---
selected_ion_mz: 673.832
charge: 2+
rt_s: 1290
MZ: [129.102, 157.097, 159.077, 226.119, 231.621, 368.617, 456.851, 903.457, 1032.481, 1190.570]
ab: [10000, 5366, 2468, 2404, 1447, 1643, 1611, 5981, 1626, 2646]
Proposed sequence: GVSAETQAEEGIR
Estimated probability: 90%
Modifications: none | Elemental formula: C54H91N17O23 | Calculated mass: 1345.6474 Da | Intensity explained: 87% | Backbone bonds with an ion: 3 of 12
Fragment assignments:
- y8, 903.457
- y9 +E, 1032.481
- y11 +SA, 1190.570
- b2 +GV, 157.097
- b3-H2O, 226.119
- a2, 129.102
- SA internal, 159.077

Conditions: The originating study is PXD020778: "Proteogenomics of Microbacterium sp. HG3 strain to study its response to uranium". The biological material was derived from Microbacterium sp. Proteolysis was carried out with trypsin. Spectrometer: Q Exactive HF.